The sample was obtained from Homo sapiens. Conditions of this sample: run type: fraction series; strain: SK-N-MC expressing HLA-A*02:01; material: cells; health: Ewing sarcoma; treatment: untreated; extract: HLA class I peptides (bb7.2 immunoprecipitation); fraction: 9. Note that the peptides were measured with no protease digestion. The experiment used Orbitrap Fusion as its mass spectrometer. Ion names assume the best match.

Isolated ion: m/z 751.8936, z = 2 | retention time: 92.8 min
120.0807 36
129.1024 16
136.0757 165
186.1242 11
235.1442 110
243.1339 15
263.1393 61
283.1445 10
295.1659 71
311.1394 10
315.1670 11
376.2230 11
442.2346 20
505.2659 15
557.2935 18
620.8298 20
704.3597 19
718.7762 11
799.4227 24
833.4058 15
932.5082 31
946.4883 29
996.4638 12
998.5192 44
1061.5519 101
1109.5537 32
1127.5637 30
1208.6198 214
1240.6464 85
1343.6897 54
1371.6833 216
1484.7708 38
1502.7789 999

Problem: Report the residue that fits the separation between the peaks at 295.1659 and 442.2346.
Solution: A difference of 147.0687 is observed; it matches phenylalanine (F), residue mass 147.0684.

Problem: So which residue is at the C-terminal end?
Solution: L/I = leucine or isoleucine.

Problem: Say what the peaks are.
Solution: {"295.1659": "y2 +YL", "442.2346": "y3 +F", "998.5192": "y8", "1127.5637": "y9 +E", "1240.6464": "y10 +L", "620.8298": "y10 2+", "263.1393": "b2 +YV", "376.2230": "b3 +L", "505.2659": "b4 +E", "932.5082": "b8", "1061.5519": "b9 +E", "1208.6198": "b10 +F", "1371.6833": "b11 +Y", "1109.5537": "y9-H2O", "235.1442": "a2", "1343.6897": "a11", "1502.7789": "prec", "186.1242": "int GK", "243.1339": "int LE", "283.1445": "int FY-CO", "311.1394": "int FY", "315.1670": "int EGK", "120.0807": "F immonium", "136.0757": "Y immonium"}

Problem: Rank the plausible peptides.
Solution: YVLEGKELEFYL [almost certain, 99%]

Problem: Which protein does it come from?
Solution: Small ribosomal subunit protein eS8 (RPS8, P62241), residues 188 to 199.

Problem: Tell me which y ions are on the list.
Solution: y2, y3, y8, y9 and y10.